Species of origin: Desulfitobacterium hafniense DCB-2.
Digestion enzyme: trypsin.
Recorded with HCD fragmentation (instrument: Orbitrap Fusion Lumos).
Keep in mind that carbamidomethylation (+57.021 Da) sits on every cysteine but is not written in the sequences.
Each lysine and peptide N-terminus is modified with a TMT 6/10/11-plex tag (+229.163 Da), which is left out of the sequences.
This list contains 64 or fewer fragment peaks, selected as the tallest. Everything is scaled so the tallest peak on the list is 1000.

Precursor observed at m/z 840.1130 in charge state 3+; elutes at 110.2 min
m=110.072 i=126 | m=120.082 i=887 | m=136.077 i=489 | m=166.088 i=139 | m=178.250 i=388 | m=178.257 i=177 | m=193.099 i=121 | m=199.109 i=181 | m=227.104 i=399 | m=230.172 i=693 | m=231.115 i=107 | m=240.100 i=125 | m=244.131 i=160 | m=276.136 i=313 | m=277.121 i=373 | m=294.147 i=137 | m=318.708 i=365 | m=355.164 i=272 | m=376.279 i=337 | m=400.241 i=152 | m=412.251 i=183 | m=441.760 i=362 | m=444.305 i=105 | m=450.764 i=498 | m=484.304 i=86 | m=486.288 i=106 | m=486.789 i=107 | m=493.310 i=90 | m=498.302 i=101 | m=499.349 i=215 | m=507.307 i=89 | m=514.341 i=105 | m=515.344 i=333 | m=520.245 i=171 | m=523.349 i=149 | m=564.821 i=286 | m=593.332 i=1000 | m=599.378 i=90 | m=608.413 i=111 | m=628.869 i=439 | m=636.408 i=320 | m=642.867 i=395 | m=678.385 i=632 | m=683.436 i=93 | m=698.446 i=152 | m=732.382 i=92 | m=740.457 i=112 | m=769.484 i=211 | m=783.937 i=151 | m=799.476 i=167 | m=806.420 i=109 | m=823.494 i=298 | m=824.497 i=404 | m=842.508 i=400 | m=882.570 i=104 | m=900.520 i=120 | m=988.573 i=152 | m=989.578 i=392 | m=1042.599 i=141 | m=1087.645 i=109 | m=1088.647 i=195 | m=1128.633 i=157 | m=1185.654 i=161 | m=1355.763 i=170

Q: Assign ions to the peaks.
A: {"y1 +F": 166.088, "y2 +Q": 294.147, "y4 +PE": 520.245, "b3 +VGL": 499.349, "b4 +H": 636.408, "b4++": 318.708, "b5 +Y": 799.476, "b5++": 400.241, "b6 +T": 900.520, "b6++": 450.764, "b7++ +I": 507.307, "b8 +D": 1128.633, "b8++": 564.821, "b9 +G": 1185.654, "b9++": 593.332, "b10++ +V": 642.867, "b11 +A": 1355.763, "b11++": 678.385, "y2-H2O": 276.136, "y2-NH3": 277.121, "b6-H2O++": 441.760, "b7-H2O++": 498.302, "a4": 608.413, "internal-PE-CO": 199.109, "internal-PE": 227.104, "internal-PEQ": 355.164, "immonium H": 110.072, "immonium F": 120.082, "immonium Y": 136.077, "intact tag": 230.172}

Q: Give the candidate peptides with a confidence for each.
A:
#1 VGLHYTIDGVAVIEASGSPEQF (prob. 0.99)

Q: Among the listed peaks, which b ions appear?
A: b3, b4, b5, b6, b7, b8, b9, b10 and b11.

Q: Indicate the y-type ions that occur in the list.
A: y1, y2 and y4.

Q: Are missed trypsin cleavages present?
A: No.

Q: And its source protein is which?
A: CO dehydrogenase/acetyl-CoA synthase delta subunit, TIM barrel (Dhaf_2796, B8FXA1), residues 119 to 140.